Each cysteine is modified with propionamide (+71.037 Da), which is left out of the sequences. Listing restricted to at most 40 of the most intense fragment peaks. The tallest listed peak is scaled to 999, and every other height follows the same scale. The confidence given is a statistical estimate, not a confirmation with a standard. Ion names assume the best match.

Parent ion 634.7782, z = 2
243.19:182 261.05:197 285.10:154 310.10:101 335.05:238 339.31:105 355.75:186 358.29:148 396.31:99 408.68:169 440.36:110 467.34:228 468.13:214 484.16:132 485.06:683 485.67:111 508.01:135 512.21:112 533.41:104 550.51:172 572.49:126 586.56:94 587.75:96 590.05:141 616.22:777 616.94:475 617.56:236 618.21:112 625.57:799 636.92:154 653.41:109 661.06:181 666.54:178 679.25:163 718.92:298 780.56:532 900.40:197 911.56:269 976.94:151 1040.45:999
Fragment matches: y3 +MGK at 335.05 | y5 +SQ at 550.51 | y6 +E at 679.25 | y7 +T at 780.56 | y8 +M at 911.56 | y9 +E at 1040.45 | b3 +VEE at 358.29 | precursor-18^2 at 625.57
Candidates, best first: {"VEEMTESQMGK": 0.99}
Elemental formula: C50H85N13O21S2 | Monoisotopic mass: 1267.5424 Da | Intensity explained: 34% | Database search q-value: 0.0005 | Source protein: Nucleoid-associated protein CPZ25_016895 (CPZ25_016895, A0A4P9CBA4) | Position in protein: 97-107 | Organism: Eubacterium maltosivorans | Order not shown by the fragments: V1-E2, S7-Q8, M9-K11

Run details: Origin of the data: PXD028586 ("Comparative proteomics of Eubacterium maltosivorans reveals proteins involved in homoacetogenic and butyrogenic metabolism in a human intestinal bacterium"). The sample was obtained from Eubacterium maltosivorans. Proteolysis was carried out with trypsin. Instrument: LTQ Orbitrap (fragmentation by CID). Fragment tolerance: 0.5 m/z.